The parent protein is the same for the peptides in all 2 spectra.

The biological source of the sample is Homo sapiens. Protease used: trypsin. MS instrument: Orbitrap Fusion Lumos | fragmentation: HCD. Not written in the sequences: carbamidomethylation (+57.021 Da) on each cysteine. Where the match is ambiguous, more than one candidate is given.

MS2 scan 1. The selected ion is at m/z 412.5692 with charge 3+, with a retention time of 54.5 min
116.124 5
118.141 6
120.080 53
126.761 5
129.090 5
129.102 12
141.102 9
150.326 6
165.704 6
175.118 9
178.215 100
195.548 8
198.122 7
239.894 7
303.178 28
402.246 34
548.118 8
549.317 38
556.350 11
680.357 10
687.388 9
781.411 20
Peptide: K(+114.04)VITMFVQR
Conf.: 99%
Annotated peaks:
175.12  y1+
303.18  y2+
402.25  y3+
549.32  y4+
680.36  y5+
781.41  y6+
556.35  b4+
687.39  b5+
120.08  immonium F

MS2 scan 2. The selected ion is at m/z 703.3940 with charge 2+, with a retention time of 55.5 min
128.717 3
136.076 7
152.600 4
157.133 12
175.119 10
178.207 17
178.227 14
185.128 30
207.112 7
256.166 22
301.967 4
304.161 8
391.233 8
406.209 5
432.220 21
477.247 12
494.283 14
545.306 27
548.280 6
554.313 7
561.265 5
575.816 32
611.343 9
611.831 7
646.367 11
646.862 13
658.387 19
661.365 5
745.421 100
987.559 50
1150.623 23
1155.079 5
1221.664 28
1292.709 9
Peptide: IAAYK(+114.04)SILQER
Conf.: 99%
Annotated peaks:
175.12  y1+
304.16  y2+
432.22  y3+
545.31  y4+
658.39  y5+
745.42  y6+
987.56  y7+
494.28  y7++
1150.62  y8+
575.82  y8++
1221.66  y9+
611.34  y9++
1292.71  y10+
646.86  y10++
185.13  b2+
256.17  b3+
661.37  b5+
157.13  a2+
406.21  internal YK(+114.04)
477.25  internal AYK(+114.04)
548.28  internal AAYK(+114.04)
136.08  immonium Y

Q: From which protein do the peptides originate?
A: X-ray repair cross-complementing protein 5 (XRCC5, P13010).

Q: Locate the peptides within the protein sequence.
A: KVITMFVQR (36-44), IAAYKSILQER (261-271).

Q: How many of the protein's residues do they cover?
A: 20 of 732 residues; coverage 3%.